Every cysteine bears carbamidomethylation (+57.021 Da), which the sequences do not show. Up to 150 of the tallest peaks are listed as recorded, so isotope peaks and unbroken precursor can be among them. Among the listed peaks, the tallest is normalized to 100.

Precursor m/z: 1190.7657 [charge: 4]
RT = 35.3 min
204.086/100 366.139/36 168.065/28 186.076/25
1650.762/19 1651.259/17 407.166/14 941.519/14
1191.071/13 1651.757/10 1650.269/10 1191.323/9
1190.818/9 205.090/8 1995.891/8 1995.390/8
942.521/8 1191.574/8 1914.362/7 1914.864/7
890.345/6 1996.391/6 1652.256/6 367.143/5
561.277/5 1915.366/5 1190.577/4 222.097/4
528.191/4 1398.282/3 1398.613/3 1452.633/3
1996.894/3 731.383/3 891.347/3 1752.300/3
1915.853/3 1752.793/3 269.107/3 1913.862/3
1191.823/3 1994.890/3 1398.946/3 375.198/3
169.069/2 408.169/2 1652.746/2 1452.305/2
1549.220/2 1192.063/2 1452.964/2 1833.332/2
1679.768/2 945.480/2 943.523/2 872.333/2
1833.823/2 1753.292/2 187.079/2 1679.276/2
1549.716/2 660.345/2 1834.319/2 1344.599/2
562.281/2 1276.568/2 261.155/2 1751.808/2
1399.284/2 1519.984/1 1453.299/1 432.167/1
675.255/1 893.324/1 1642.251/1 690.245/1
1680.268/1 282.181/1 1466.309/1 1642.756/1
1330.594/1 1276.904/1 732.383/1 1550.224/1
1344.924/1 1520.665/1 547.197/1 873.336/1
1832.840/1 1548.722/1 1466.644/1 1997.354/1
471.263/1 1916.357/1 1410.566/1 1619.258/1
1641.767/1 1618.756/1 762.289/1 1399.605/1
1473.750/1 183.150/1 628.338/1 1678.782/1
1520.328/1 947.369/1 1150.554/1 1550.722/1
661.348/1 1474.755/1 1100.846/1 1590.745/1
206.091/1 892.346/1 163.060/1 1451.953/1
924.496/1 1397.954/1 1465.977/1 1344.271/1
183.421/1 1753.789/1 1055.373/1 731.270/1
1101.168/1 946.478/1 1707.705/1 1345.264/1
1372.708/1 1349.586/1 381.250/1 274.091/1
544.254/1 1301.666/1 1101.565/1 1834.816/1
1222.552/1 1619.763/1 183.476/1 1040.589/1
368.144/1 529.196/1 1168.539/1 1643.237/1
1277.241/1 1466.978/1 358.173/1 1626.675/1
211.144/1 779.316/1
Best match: MHYDQSQPPYYN[+1663.6082]VTAM[+15.9949]NVPIAVWNGGK
Estimated confidence: strong, 90%
Alternatives: none close
Modified residues: an N-glycan of composition HexNAc5Hex4 on N12 and oxidation on M16 | Formula: C203H307N41O86S2 | Calculated mass: 4759.0351 Da | Precursor mass error: -0.3 ppm | Backbone bonds with an ion: 14 of 26 | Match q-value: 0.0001 | Neutral mass: 4759.034 Da | Residues the ladder does not order: M1-H2, P8-Y11, N12-V13, T14-V18, P19-I20, G25-K27
Explained peaks: 261.155 is y3, 375.198 is y4, 561.277 is y5, 660.345 is y6, 731.383 is y7, 941.519 is y9, 471.263 is y9++, 1473.750 is y14, 269.107 is b2, 432.167 is b3, 547.197 is b4, 675.255 is b5, 762.289 is b6, 890.345 is b7, 1410.566 is b11, 872.333 is b7-H2O, 168.065 is ox HexNAc-2H2O, 186.076 is ox HexNAc-H2O, 204.086 is ox HexNAc, 366.139 is ox HexHexNAc, 528.191 is ox Hex2HexNAc, 1548.722 is Y0++, 1650.269 is Y1++, 1751.808 is Y2++, 1832.840 is Y3++, 1913.862 is Y4++, 1994.890 is Y5++, 183.150 is internal PI-CO, 211.144 is internal PI, 282.181 is internal PIA, 358.173 is internal PPY, 381.250 is internal VPIA, 169.069 is ox HexNAc-2H2O M+1, 187.079 is ox HexNAc-H2O M+1, 205.090 is ox HexNAc M+1, 367.143 is ox HexHexNAc M+1, 368.144 is ox HexHexNAc M+2, 529.196 is ox Hex2HexNAc M+1, 562.281 is y5 M+1, 661.348 is y6 M+1, 732.383 is y7 M+1, 873.336 is b7-H2O M+1, 891.347 is b7 M+1, 892.346 is b7 M+2, 942.521 is y9 M+1, 943.523 is y9 M+2, 1474.755 is y14 M+1, 1549.220 is Y0++ M+1, 1549.716 is Y0++ M+2, 1550.224 is Y0++ M+3, 1650.762 is Y1++ M+1, 1651.259 is Y1++ M+2, 1651.757 is Y1++ M+3, 1752.300 is Y2++ M+1, 1752.793 is Y2++ M+2, 1753.292 is Y2++ M+3, 1833.332 is Y3++ M+1, 1833.823 is Y3++ M+2, 1834.319 is Y3++ M+3, 1914.362 is Y4++ M+1, 1914.864 is Y4++ M+2, 1915.366 is Y4++ M+3, 1995.390 is Y5++ M+1, 1995.891 is Y5++ M+2, 1996.391 is Y5++ M+3

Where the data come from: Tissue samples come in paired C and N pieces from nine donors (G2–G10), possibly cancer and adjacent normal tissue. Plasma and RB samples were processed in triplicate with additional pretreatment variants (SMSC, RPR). The digest was prepared with trypsin. Method used for fragmentation: HCD.